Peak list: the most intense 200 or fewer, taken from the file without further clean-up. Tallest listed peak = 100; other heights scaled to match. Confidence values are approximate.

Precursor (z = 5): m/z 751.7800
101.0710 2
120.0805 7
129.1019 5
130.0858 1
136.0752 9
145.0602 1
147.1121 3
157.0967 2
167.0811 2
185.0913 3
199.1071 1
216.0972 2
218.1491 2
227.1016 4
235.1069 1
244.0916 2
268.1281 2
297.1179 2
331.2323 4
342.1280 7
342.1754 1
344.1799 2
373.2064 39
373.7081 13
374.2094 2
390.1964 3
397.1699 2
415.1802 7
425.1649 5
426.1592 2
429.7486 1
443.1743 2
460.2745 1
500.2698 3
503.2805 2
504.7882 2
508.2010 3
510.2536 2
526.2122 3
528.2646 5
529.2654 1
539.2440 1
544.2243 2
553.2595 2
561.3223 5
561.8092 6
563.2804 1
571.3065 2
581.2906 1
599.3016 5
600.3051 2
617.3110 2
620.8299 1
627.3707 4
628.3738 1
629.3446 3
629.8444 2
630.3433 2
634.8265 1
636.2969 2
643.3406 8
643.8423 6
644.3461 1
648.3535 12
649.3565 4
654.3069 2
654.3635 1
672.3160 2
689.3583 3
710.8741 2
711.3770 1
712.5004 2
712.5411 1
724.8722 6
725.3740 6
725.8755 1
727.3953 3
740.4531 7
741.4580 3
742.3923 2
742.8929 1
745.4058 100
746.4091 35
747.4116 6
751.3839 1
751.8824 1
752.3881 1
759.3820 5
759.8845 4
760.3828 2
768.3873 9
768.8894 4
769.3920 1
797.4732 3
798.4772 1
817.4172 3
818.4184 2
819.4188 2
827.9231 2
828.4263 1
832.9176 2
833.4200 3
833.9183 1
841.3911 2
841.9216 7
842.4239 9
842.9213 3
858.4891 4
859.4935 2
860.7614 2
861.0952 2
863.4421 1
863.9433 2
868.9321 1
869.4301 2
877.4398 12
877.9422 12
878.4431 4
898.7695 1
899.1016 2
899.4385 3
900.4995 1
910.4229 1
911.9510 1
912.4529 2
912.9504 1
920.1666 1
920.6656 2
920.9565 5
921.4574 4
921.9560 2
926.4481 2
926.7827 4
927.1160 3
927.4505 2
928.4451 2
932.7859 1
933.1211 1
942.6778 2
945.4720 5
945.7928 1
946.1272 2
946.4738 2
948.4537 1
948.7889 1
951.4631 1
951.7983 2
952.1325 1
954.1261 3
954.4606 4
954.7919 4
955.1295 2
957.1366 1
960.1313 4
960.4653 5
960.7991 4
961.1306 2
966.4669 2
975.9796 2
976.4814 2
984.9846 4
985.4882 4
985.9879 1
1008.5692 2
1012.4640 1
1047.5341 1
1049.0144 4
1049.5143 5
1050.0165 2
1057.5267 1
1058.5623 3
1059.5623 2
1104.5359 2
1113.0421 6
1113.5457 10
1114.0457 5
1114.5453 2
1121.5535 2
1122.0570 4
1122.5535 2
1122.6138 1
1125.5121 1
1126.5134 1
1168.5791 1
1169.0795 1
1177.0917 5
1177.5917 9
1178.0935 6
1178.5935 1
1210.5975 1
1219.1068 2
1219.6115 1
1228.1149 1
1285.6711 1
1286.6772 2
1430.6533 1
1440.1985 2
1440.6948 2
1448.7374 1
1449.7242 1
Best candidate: KRGWVLGPNNYYSFASQQQKPEDTTIPSTELAK with an M+1 precursor (85%)
Modified residues: none
Formula: C168H257N45O53
Calculated monoisotopic mass: 3752.8798 Da
Intensity explained: 76%
Protein's organism: Homo sapiens
Measured neutral mass: 3753.864 Da (M+1 peak)
Order not fixed by the main ion series: K1-V5, E22-D23
Peak annotations:
  101.0710 Q immonium
  120.0805 F immonium
  129.1019 y1-H2O
  130.0858 y1-NH3
  136.0752 Y immonium
  147.1121 y1
  157.0967 internal-PS-CO
  167.0811 internal-PS-H2O
  185.0913 internal-PS
  199.1071 internal-PE-CO
  216.0972 internal-SQ
  218.1491 y2
  227.1016 internal-PE
  235.1069 internal-SF
  331.2323 y3
  342.1280 internal-PED
  344.1799 internal-TEL
  373.2064 y7++
  373.7081 y7++ isotope
  374.2094 y7++ 2nd isotope
  415.1802 internal-PSTE
  429.7486 y8++
  443.1743 internal-PEDT
  460.2745 y4
  504.7882 b9++
  528.2646 internal-PSTEL
  529.2654 internal-PSTEL isotope
  544.2243 internal-PEDTT
  561.3223 y5
  561.8092 b10++
  599.3016 internal-PSTELA
  600.3051 internal-PSTELA isotope
  627.3707 b5
  628.3738 b5 isotope
  634.8265 b11-NH3++
  643.3406 b11++
  643.8423 b11++ isotope
  644.3461 b11++ 2nd isotope
  648.3535 y6
  649.3565 y6 isotope
  724.8722 b12++
  725.3740 b12++ isotope
  725.8755 b12++ 2nd isotope
  727.3953 y7-H2O
  740.4531 b6
  741.4580 b6 isotope
  745.4058 y7
  746.4091 y7 isotope
  747.4116 y7 2nd isotope
  759.3820 b13-H2O++
  759.8845 b13-H2O++ isotope
  760.3828 b13-H2O++ 2nd isotope
  768.3873 b13++
  768.8894 b13++ isotope
  769.3920 b13++ 2nd isotope
  797.4732 b7
  798.4772 b7 isotope
  817.4172 b21+++
  832.9176 b14-H2O++
  833.4200 b14-H2O++ isotope
  833.9183 b14-H2O++ 2nd isotope
  841.9216 b14++
  842.4239 b14++ isotope
  842.9213 b14++ 2nd isotope
  858.4891 y8
  859.4935 y8 isotope
  868.9321 b15-NH3++
  869.4301 b15-NH3++ isotope
  877.4398 b15++
  877.9422 b15++ isotope
  878.4431 b15++ 2nd isotope
  898.7695 b23+++
  899.1016 b23+++ isotope
  899.4385 b23+++ 2nd isotope
  911.9510 b16-H2O++
  912.4529 b16-H2O++ isotope
  912.9504 b16-H2O++ 2nd isotope
  920.9565 b16++
  921.4574 b16++ isotope
  921.9560 b16++ 2nd isotope
  954.1261 y25+++
  954.4606 y25+++ isotope
  954.7919 y25+++ 2nd isotope
  955.1295 y25+++ 3rd isotope
  975.9796 b17-H2O++
  976.4814 b17-H2O++ isotope
  984.9846 b17++
  985.4882 b17++ isotope
  985.9879 b17++ 2nd isotope
  1008.5692 b9
  1049.0144 b18++
  1049.5143 b18++ isotope
  1050.0165 b18++ 2nd isotope
  1104.5359 b19-NH3++
  1113.0421 b19++
  1113.5457 b19++ isotope
  1114.0457 b19++ 2nd isotope
  1114.5453 b19++ 3rd isotope
  1122.6138 b10
  1168.5791 b20-NH3++
  1169.0795 b20-NH3++ isotope
  1177.0917 b20++
  1177.5917 b20++ isotope
  1178.0935 b20++ 2nd isotope
  1178.5935 b20++ 3rd isotope
  1285.6711 b11
  1286.6772 b11 isotope
  1448.7374 b12

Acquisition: Sample species: Homo sapiens. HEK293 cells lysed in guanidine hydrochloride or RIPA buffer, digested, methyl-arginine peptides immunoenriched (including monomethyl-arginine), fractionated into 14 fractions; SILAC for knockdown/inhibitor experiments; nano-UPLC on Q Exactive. Recorded for this sample: strain: HEK293; material: cells; method: SILAC labelling; fraction: 11. Digestion of the proteins employed trypsin. Spectra were acquired by HCD fragmentation.